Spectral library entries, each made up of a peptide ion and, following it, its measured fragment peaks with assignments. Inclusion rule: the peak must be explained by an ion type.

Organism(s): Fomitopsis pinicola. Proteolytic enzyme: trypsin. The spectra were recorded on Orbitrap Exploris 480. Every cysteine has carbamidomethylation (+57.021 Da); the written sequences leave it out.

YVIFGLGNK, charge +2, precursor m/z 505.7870
120.08, 7.8 [imm. F]
129.10, 26.5 [y1-H2O]
130.09, 3.8 [y1-NH3]
136.08, 100.0 [imm. Y]
147.11, 6.8 [y1]
235.14, 87.6 [a2]
243.14, 5.2 [y2-H2O]
261.16, 13.3 [y2]
263.14, 35.6 [b2]
301.15, 3.9 [y3-NH3]
318.18, 27.4 [y3]
431.26, 7.3 [y4]
488.28, 25.5 [y5]
635.35, 27.5 [y6]
748.43, 42.3 [y7]
Match confidence: 0.99

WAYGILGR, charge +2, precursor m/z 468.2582
136.08, 78.2 [imm. Y]
159.09, 77.4 [imm. W]
175.12, 58.6 [y1]
230.13, 29.1 [a2]
515.33, 54.2 [y5]
678.39, 100.0 [y6]
749.43, 63.0 [y7]
Match confidence: 0.99

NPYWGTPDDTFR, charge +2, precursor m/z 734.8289
136.08, 100.0 [imm. Y]
159.09, 49.9 [imm. W]
175.12, 44.8 [y1]
212.10, 33.5 [b2]
357.16, 28.2 [b3-H2O]
375.17, 55.6 [b3]
750.35, 63.4 [y6]
908.41, 99.9 [y8]
1094.49, 87.8 [y9]
1257.56, 47.3 [y10]
Match confidence: 0.99